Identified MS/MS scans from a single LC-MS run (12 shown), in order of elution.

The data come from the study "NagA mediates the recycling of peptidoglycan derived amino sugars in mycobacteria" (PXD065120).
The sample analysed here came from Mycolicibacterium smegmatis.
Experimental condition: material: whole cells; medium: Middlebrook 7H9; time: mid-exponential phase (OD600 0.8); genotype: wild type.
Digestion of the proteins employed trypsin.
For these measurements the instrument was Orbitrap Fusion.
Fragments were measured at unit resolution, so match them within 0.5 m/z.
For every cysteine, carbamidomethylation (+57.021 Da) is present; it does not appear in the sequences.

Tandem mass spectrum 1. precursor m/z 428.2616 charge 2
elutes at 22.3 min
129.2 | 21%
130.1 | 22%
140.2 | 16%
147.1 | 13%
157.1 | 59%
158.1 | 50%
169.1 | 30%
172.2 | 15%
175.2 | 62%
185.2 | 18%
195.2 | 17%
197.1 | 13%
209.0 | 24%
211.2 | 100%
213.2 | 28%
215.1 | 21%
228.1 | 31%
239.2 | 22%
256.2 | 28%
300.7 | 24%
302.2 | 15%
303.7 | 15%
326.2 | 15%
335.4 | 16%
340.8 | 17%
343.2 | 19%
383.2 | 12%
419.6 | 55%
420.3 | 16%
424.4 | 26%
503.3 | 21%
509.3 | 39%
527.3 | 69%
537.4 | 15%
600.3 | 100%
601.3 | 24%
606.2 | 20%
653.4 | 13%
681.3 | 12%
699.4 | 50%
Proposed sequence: RVPALSGR (prob. 0.99)
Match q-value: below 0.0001 | From protein: DUF58 domain-containing protein (MSMEI_3067, I7G8K6)
Fragment annotation:
  129.2 a1
  157.1 y1-H2O
  175.2 y1
  215.1 y2-NH3
  228.1 a2
  239.2 b2-NH3
  256.2 b2
  300.7 y6++
  302.2 y3-NH3
  419.6 precursor-H2O++
  424.4 b4
  503.3 y5
  537.4 b5
  600.3 y6
  601.3 y6 isotope
  653.4 a7
  699.4 y7

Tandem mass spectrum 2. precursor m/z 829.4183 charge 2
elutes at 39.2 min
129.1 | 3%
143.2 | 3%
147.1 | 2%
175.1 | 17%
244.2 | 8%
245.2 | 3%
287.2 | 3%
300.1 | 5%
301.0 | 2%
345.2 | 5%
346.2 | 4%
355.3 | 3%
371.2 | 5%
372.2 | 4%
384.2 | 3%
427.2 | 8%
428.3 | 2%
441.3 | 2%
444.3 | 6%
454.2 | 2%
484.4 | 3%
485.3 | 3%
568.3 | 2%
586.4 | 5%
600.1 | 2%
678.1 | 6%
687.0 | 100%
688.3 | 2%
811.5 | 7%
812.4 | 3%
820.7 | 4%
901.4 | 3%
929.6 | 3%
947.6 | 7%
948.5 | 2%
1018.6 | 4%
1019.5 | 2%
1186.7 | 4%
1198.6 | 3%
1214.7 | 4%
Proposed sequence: GIDPTRAPSYGVPGDR (prob. 0.90)
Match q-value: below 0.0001 | From protein: Fimbrial assembly protein FimA (MSMEG_1680, A0QT18)
Fragment annotation:
  143.2 a2
  175.1 y1
  355.3 a4
  427.2 y4-NH3
  428.3 y4-NH3 isotope
  444.3 y4
  484.4 b5
  687.0 y13++
  820.7 precursor-H2O++
  929.6 y9-H2O
  947.6 y9
  948.5 y9 isotope
  1018.6 y10
  1019.5 y10 isotope
  1186.7 a12
  1214.7 b12

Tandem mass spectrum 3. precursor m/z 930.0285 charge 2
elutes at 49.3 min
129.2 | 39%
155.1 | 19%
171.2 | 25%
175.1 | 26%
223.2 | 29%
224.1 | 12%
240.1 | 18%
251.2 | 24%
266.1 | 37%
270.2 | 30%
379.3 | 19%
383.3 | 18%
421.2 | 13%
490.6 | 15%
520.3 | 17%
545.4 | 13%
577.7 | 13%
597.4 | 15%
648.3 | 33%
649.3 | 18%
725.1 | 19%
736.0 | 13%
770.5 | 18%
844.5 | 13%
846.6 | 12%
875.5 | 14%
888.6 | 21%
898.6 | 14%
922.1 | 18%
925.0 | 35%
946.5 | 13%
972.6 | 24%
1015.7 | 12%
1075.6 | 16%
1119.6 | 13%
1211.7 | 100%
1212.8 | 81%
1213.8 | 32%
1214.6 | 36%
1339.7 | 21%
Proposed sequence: VAVLHQPVLNQTAEAIR (prob. 0.90)
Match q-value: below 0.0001 | From protein: 3-dehydroquinate synthase (aroB, I7G891)
Fragment annotation:
  171.2 b2
  175.1 y1
  270.2 b3 or y2-H2O
  383.3 b4
  520.3 b5
  597.4 y11-H2O++
  648.3 b6
  649.3 b6 isotope
  770.5 y7-H2O
  844.5 b8
  1015.7 y9
  1211.7 y11
  1212.8 y11 isotope
  1339.7 y12

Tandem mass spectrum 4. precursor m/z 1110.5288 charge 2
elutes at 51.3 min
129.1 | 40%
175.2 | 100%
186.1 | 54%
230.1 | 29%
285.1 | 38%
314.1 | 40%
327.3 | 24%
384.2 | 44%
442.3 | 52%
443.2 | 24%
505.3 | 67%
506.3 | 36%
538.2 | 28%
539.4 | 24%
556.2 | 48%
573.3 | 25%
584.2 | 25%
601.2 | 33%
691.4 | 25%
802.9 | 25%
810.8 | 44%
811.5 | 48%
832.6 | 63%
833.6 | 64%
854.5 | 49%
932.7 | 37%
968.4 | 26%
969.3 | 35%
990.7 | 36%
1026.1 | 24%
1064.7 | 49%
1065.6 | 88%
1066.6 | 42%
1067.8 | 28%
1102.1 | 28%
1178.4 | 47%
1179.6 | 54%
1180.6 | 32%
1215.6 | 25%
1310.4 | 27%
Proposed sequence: GNADGWPDTKNPLYADAMKR (prob. 0.90)
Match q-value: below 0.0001 | From protein: Beta-ketoadipyl CoA thiolase (MSMEG_5273, A0R2Y1)
Fragment annotation:
  175.2 y1
  505.3 y4
  573.3 a6
  584.2 b6-NH3
  601.2 b6
  691.4 y6
  810.8 y14++
  854.5 y7
  1064.7 y9

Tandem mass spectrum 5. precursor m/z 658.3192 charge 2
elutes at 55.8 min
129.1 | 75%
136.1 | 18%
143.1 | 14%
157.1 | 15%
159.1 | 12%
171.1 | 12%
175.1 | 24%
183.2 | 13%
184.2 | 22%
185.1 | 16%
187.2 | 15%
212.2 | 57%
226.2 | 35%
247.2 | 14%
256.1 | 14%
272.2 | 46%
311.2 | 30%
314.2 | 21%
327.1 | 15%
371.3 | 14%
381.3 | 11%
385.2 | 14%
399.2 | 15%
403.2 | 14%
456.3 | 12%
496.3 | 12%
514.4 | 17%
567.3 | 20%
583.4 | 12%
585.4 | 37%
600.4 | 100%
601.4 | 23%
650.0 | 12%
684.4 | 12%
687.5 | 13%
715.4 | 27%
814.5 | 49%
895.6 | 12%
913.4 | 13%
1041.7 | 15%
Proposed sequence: GVDMVVDPVGGDR (prob. 0.99)
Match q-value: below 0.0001 | From protein: NADPH quinone oxidoreductase FadB4 (fadB4, I7FI49)
Fragment annotation:
  129.1 a2
  157.1 b2
  175.1 y1
  272.2 b3
  385.2 b4-H2O
  403.2 b4
  583.4 b6-H2O or y6-NH3
  600.4 y6
  601.4 b6
  715.4 y7
  814.5 y8
  895.6 y9-H2O
  913.4 y9

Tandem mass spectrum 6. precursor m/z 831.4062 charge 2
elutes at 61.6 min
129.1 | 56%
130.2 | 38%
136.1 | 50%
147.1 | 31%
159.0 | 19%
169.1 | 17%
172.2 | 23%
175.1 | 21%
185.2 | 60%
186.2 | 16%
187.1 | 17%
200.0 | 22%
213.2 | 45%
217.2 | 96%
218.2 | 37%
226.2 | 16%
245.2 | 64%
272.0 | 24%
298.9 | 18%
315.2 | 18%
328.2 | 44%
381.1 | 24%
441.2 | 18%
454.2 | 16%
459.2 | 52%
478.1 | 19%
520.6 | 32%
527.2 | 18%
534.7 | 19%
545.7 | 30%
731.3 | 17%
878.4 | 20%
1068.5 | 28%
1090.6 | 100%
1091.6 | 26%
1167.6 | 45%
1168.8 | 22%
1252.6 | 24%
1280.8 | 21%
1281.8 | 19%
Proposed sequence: MIVDLPDTSTNDVNK (prob. 0.90)
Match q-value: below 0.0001 | From protein: Oxppcycle protein OpcA (opcA, I7G8F6)
Fragment annotation:
  129.1 y1-H2O
  147.1 y1
  217.2 a2
  245.2 b2
  441.2 b4-H2O
  459.2 b4
  545.7 y10++
  878.4 y8
  1090.6 y10
  1091.6 y10 isotope

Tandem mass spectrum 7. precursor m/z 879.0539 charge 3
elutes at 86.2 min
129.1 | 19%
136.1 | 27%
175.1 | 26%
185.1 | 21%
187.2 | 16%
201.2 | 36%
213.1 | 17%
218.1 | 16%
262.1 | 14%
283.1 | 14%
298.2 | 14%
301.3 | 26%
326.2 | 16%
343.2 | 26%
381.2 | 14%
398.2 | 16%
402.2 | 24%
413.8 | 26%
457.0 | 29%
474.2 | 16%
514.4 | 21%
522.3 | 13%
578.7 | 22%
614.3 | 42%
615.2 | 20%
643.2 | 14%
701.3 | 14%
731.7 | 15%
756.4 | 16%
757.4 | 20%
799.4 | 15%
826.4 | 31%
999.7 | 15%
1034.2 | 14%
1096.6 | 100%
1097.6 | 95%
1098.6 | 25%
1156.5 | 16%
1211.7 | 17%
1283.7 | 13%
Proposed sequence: EVPEDRWDIDEFYDPDPDTPGK (prob. 0.90)
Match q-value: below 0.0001 | From protein: Polyketide synthase (pks, Q3L885)
Fragment annotation:
  129.1 y1-H2O
  136.1 imm Y
  187.2 y2-NH3
  201.2 a2
  283.1 y3-H2O
  298.2 a3
  301.3 y3
  326.2 b3
  402.2 y4
  413.8 y8++
  457.0 b7++
  514.4 b8++
  614.3 y6
  615.2 y6 isotope
  757.4 b12-H2O++
  826.4 y8

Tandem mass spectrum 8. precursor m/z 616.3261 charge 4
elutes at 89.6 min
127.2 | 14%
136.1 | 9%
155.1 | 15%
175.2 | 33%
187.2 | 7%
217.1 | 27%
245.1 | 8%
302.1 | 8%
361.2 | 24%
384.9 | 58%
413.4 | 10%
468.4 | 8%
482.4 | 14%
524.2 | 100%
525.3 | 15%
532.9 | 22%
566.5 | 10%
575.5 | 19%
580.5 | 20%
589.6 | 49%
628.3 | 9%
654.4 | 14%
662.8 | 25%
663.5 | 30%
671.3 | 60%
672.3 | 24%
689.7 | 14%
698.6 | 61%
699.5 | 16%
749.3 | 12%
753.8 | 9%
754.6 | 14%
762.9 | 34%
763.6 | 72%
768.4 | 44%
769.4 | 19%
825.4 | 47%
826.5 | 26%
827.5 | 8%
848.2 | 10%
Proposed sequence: IRDKDVVHTLFAEIGPFYADR (prob. 0.99)
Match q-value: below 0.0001 | From protein: Large ribosomal subunit protein bL17 (rplQ, A0QSL9)
Fragment annotation:
  136.1 imm Y
  175.2 y1
  361.2 y3
  384.9 y6++
  413.4 y7++
  482.4 b8++
  524.2 y4
  525.3 y4 isotope
  532.9 b9++
  580.5 b10-H2O++
  589.6 b10++
  628.3 b5
  662.8 b11++
  671.3 y5
  672.3 y5 isotope
  698.6 b12++
  762.9 b13++
  768.4 y6
  769.4 y6 isotope
  825.4 y7
  848.2 b15++

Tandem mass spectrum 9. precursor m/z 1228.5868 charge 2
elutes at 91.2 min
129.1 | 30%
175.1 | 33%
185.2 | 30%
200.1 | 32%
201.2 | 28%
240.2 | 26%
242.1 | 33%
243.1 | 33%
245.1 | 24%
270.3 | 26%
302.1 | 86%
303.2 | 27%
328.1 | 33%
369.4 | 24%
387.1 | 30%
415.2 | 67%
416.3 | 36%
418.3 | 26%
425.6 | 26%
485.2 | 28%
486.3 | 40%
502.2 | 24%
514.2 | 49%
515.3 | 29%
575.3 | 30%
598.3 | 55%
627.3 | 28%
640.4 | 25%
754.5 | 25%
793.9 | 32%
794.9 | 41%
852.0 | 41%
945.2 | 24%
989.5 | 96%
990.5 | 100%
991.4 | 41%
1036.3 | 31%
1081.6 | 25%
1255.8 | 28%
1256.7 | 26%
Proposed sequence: ADDLVISGVPFTHDPWMASQNR (prob. 0.90)
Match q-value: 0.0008 | From protein: Oxidoreductase, aldo/keto reductase family (MSMEI_6564, I7FNY1)
Fragment annotation:
  175.1 y1
  302.1 b3
  415.2 b4
  514.2 b5
  575.3 y5
  627.3 b6
  793.9 y13++
  989.5 y8

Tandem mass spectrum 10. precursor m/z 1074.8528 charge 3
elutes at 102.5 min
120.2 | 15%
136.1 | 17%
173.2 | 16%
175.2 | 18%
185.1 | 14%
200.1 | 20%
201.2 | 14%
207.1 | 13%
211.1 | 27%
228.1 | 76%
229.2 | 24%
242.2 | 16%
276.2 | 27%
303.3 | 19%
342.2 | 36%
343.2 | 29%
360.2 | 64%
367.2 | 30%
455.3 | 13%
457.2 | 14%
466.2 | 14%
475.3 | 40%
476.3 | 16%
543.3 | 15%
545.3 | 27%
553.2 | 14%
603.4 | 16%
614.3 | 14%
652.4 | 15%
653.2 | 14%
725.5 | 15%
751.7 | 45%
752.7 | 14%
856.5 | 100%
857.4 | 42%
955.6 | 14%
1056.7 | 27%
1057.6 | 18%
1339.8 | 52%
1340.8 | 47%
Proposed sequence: TALQEAGIDYDSADASFQPSVTVPVDLEGAR (prob. 0.90)
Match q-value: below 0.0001 | From protein: Probable transcriptional regulatory protein MSMEG_2940/MSMEI_2866 (MSMEG_2940, A0QWH1)
Fragment annotation:
  120.2 imm F
  136.1 imm Y
  173.2 b2
  175.2 y1
  228.1 y2-H2O
  303.3 y3
  543.3 b5
  545.3 y5
  614.3 b6
  856.5 y8
  857.4 y8 isotope
  955.6 y9
  1056.7 y10
  1057.6 y10 isotope
  1339.8 y13

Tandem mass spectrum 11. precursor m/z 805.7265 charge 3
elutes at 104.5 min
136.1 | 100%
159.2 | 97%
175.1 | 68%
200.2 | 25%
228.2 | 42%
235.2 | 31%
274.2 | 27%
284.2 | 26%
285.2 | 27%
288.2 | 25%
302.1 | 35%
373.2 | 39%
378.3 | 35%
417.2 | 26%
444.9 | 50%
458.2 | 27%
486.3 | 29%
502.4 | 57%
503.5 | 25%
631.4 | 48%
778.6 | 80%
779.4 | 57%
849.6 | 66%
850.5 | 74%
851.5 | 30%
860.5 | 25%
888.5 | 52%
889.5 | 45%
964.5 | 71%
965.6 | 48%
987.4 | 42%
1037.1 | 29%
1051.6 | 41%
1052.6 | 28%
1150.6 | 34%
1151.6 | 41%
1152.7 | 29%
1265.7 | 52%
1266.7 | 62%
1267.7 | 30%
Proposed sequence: TDRLPM[Oxidation]SAYVDWDAFETLLR (prob. 0.99)
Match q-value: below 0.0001 | From protein: NAD(P)H nitroreductase acg (MSMEI_5108, I7G751)
Fragment annotation:
  136.1 imm Y
  159.2 imm W
  175.1 y1
  288.2 y2
  373.2 b3
  444.9 b8++
  458.2 a4
  486.3 b4
  502.4 y4
  503.5 y4 isotope
  631.4 y5
  778.6 y6
  849.6 y7
  860.5 a8
  888.5 b8
  964.5 y8
  1051.6 b9
  1052.6 b9 isotope
  1150.6 y9 or b10
  1265.7 y10 or b11

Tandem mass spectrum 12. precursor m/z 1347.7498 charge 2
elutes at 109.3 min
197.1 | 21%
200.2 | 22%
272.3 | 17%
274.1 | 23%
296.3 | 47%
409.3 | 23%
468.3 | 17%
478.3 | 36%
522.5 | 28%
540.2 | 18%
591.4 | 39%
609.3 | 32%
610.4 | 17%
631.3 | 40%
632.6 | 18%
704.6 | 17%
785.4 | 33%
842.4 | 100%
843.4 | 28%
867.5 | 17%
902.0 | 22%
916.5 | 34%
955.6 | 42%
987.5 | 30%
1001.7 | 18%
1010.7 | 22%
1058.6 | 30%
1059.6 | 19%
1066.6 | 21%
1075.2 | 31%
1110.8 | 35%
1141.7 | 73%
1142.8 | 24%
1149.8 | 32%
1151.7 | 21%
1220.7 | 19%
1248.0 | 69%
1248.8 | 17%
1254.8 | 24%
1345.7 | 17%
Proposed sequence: SLPVVLIADKLAESTVAALGDEVEVR (prob. 0.90)
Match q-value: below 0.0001 | From protein: D-3-phosphoglycerate dehydrogenase (serA, I7FJ29)
Fragment annotation:
  274.1 y2
  468.3 a5
  478.3 b5-H2O
  591.4 b6-H2O
  609.3 b6
  631.3 y5
  704.6 b7-H2O
  785.4 y7-H2O
  916.5 y8
  987.5 y9
  1058.6 y10
  1059.6 y10 isotope
  1149.8 y22++ or b11
  1220.7 b12
  1248.0 y24++
  1345.7 y13